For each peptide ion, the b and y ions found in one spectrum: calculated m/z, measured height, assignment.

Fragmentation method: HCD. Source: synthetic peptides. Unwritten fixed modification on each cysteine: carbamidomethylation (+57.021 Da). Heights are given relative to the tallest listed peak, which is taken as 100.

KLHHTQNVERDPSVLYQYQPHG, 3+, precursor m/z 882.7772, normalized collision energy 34
213.098	65	y2+
242.186	6	b2+
310.151	100	y3+
379.245	22	b3+
438.210	3	y4+
516.304	10	b4+
601.273	8	y5+
622.336	2	b10++
679.850	11	b11++
729.331	4	y6+
771.892	6	b13++
821.426	21	b14++
877.968	29	b15++
892.395	3	y7+
959.500	20	b16++
1023.529	17	b17++
1066.014	7	y18++
1087.564	8	b9+
1105.061	5	b18++
1134.543	6	y19++
1169.090	8	b19++
1358.692	4	b11+

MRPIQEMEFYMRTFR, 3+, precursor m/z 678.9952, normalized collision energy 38
175.119	67	y1+
288.149	44	b2+
313.676	11	b5++
322.187	10	y2+
378.197	11	b6++
423.235	15	y3+
437.224	4	y6++
498.286	17	b4+
510.758	43	y7++
575.279	5	y8++
626.344	25	b5+
640.799	29	y9++
705.321	11	y10++
755.387	51	b6+
769.350	31	y11++
825.892	21	y12++
857.399	17	b13++
874.418	100	y13++
886.427	13	b7+
952.469	8	y14++
1015.470	32	b8+
1162.538	10	b9+

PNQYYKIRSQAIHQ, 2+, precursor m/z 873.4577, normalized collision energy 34
147.076	25	y1+
212.103	40	b2+
284.135	100	y2+
340.162	58	b3+
397.219	7	y3+
468.257	5	y4+
503.225	14	b4+
596.315	2	y5+
639.833	3	b10++
666.288	7	b5+
675.352	23	b11++
683.347	6	y6+
731.894	12	b12++
767.910	6	y12++
800.423	30	b13++
824.931	7	y13++
839.448	19	y7+
907.467	3	b7+
952.532	18	y8+
1063.568	8	b8+
1080.627	21	y9+
1150.600	2	b9+
1243.691	32	y10+
1278.659	8	b10+
1349.696	21	b11+
1406.754	23	y11+
1462.780	41	b12+
1534.812	7	y12+
1648.855	4	y13+

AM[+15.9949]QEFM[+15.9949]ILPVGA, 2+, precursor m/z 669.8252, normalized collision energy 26
147.076	8	y2+
246.145	5	y3+
343.198	100	y4+
456.282	15	y5+
476.181	5	b4+
623.249	5	b5+
770.285	17	b6+
883.369	46	b7+
996.453	58	b8+

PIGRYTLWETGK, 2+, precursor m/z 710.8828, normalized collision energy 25
147.113	25	y1+
204.134	60	y2+
211.144	11	b2+
305.182	100	y3+
434.225	37	y4+
558.795	11	b9++
609.319	31	b10++
620.304	17	y5+
688.378	13	b6+
801.462	31	b7+
987.541	41	b8+
1116.584	82	b9+
1217.631	35	b10+
1274.653	13	b11+

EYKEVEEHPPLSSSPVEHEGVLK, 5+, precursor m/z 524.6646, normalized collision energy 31
147.113	18	y1+
211.108	1	b3++
228.134	2	y6+++
260.197	9	y2+
293.113	1	b2+
336.522	25	y9+++
341.698	4	y6++
365.533	5	y10+++
406.219	4	y7++
416.287	6	y4+
455.753	12	y8++
480.233	1	b12+++
493.600	2	y14+++
504.280	100	y9++
509.244	2	b13+++
522.735	8	b8++
525.951	9	y15+++
545.329	7	y5+
547.796	21	y10++
550.251	2	b4+
571.262	4	b9++
591.312	11	y11++
619.788	3	b10++
634.828	13	y12++
676.330	4	b11++
682.388	10	y6+
691.370	3	y13++
719.846	3	b12++
754.350	7	b20+++
788.422	4	y15++
811.431	16	y7+
910.499	8	y8+
1007.552	4	y9+
1044.463	3	b8+

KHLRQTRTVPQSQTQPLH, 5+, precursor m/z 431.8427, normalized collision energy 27
156.077	100	y1+
183.610	10	y3++
269.161	16	y2+
298.164	4	y5++
366.214	91	y3+
374.228	17	b9+++
406.579	20	b10+++
449.265	38	b11+++
478.276	29	b12+++
494.272	5	y4+
520.962	6	b13+++
554.645	13	b14+++
560.839	26	b9++
595.320	14	y5+
609.365	11	b10++
673.394	57	b11++
716.910	21	b12++
780.940	16	b13++

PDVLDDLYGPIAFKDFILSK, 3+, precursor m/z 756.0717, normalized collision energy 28
147.113	9	y1+
213.087	94	b2+
234.145	26	y2+
312.155	90	b3+
347.229	13	y3+
425.239	24	b4+
460.313	3	y4+
499.289	4	y8++
534.808	11	y9++
540.266	22	b5+
607.381	9	y5+
639.876	27	y11++
655.293	16	b6+
668.387	45	y12++
722.408	12	y6+
749.919	39	y13++
768.377	12	b7+
806.461	22	y14++
830.417	5	b15++
850.503	9	y7+
863.974	41	y15++
903.951	4	b16++
921.488	100	y16++
931.441	9	b8+
960.493	4	b17++
978.030	90	y17++
988.462	13	b9+
997.572	18	y8+
1027.564	68	y18++
1068.609	14	y9+
1085.078	44	y19++
1181.693	3	y10+
1198.599	4	b11+
1269.636	3	b12+
1278.746	11	y11+
1335.767	16	y12+
1498.830	3	y13+

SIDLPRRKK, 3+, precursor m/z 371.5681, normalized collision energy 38
147.113	18	y1+
201.123	100	b2+
275.208	8	y2+
342.735	11	y5++
399.277	56	y6++
431.309	5	y3+
456.791	38	y7++
513.333	7	y8++
684.463	3	y5+

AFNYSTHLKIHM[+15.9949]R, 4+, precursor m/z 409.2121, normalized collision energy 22
175.119	6	y1+
219.113	24	b2+
230.110	1	y3++
286.652	2	y4++
322.154	2	y2+
333.156	1	b3+
350.700	2	y5++
351.199	2	y8+++
380.210	5	y9+++
407.242	6	y6++
434.564	36	y10+++
438.231	8	b11+++
459.213	3	y3+
472.579	100	y11+++
475.771	8	y7++
521.601	39	y12+++
526.295	12	y8++
569.811	87	y9++
572.297	4	y4+
651.343	42	y10++
656.844	19	b11++
708.364	10	y11++
813.476	2	y6+

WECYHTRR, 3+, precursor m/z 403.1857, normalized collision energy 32
175.119	66	y1+
216.638	6	y3++
285.167	12	y4++
366.699	21	y5++
432.268	8	y3+
446.714	66	y6++
511.235	100	y7++
569.327	4	y4+